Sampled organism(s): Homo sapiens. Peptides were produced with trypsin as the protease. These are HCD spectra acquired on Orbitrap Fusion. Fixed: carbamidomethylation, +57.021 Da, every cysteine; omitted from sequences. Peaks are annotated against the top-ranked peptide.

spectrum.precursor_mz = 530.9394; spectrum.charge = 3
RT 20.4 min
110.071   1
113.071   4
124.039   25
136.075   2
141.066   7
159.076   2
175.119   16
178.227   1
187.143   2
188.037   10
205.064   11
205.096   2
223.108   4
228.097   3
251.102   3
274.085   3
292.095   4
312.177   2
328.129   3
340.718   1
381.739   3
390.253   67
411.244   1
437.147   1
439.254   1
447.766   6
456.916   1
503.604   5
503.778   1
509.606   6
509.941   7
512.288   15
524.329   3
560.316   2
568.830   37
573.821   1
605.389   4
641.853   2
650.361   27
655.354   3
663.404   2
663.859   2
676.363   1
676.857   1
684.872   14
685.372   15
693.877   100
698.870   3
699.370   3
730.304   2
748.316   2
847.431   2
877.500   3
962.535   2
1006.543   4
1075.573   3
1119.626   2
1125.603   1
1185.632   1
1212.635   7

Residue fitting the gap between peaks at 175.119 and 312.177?
Subtraction gives 137.058, which matches the residue mass of histidine (H) (137.059).

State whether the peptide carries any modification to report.
Yes. To report: oxidation on M2.

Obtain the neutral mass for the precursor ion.
Result 1589.796 Da; calc: (m/z − 1.00728) × 3.

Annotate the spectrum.
175.119: y1 +R
312.177: y2 +H
411.244: y3 +V
524.329: y4 +L
340.718: y5 2+ +R
390.253: y6 2+ +V
447.766: y7 2+ +D
512.288: y8 2+ +E
568.830: y9 2+ +L
650.361: y10 2+ +Y
693.877: y11 2+ +S
205.064: b2 +GM[Oxidation]
292.095: b3 +S
663.404: y5-NH3
381.739: y6-NH3 2+
877.500: y7-NH3
439.254: y7-NH3 2+
1006.543: y8-NH3
503.778: y8-NH3 2+
1119.626: y9-NH3
560.316: y9-NH3 2+
641.853: y10-NH3 2+
684.872: y11-H2O 2+
141.066: b2-CH4SO
228.097: b3-CH4SO
274.085: b3-H2O
437.147: b4-H2O
748.316: b7-CH4SO
509.606: precursor-CH4SO 3+
223.108: internal SY-CO
251.102: internal SY
110.071: imm H
136.075: imm Y
509.941: precursor-CH4SO 3+ iso1
685.372: y11-H2O 2+ iso1

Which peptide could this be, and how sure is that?
1) GM[Oxidation]SYLEDVRLVHR - near certain

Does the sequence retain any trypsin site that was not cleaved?
Yes; the enzyme missed 1, after R9.

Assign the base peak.
The signal at m/z 693.877 corresponds to y11 2+, namely the last 11 residues (SYLEDVRLVHR), charge 2+.

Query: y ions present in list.
y1, y2, y3, y4, y5, y6, y7, y8, y9, y10 and y11.

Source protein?
Receptor tyrosine-protein kinase erbB-2 (ERBB2, P04626), residues 832 to 844.